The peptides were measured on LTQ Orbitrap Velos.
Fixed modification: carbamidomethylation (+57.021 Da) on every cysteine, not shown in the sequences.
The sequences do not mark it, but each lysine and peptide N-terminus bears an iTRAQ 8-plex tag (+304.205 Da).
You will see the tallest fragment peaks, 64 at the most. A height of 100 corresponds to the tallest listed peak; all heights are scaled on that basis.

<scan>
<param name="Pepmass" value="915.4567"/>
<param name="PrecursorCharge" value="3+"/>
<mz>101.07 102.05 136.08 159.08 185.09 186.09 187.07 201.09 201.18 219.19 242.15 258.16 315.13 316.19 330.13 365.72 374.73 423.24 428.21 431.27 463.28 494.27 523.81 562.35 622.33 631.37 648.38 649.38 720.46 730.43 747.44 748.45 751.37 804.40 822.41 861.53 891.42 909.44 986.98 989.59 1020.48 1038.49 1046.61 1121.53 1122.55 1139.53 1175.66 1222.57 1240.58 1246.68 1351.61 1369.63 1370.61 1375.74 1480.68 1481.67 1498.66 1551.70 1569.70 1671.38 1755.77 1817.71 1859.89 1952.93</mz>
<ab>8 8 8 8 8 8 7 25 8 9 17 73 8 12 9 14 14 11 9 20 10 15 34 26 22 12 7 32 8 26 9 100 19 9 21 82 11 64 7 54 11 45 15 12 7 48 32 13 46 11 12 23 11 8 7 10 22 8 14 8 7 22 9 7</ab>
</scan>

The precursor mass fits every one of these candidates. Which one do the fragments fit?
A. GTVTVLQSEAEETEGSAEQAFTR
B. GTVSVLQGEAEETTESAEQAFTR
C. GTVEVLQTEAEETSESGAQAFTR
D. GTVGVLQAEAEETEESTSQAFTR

Chosen: B (GTVSVLQGEAEETTESAEQAFTR). Tally of matched b and y ions: 8 for A, 23 for B, 5 for C and 5 for D.

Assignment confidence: secure
Peak annotations:
748.45	b(5)
861.53	b(6)
258.16	y(2)-H2O
909.44	y(8)
989.59	b(7)
1139.53	y(10)
1240.58	y(11)
1038.49	y(9)
1175.66	b(9)
649.38	b(4)
562.35	b(3)
730.43	b(5)-H2O
201.09	internal EA
1369.63	y(12)
622.33	y(5)
1498.66	y(13)
822.41	y(7)
751.37	y(6)
242.15	internal LQ
494.27	y(4)
1046.61	b(8)
1569.70	y(14)
1222.57	y(11)-H2O
1121.53	y(10)-H2O
1351.61	y(12)-H2O
631.37	b(4)-H2O
891.42	y(8)-H2O
1020.48	y(9)-H2O
1246.68	b(10)
423.24	y(3)
1370.61	y(12) iso1
463.28	b(2)
428.21	internal LQGE
804.40	y(7)-H2O
330.13	internal EAE
159.08	internal SA
315.13	internal QGE
102.05	immonium E
1375.74	b(11)
101.07	immonium Q
1551.70	y(14)-H2O
186.09	internal QG
720.46	a(5)
1755.77	y(16)
187.07	internal GE
1122.55	y(10)-H2O iso1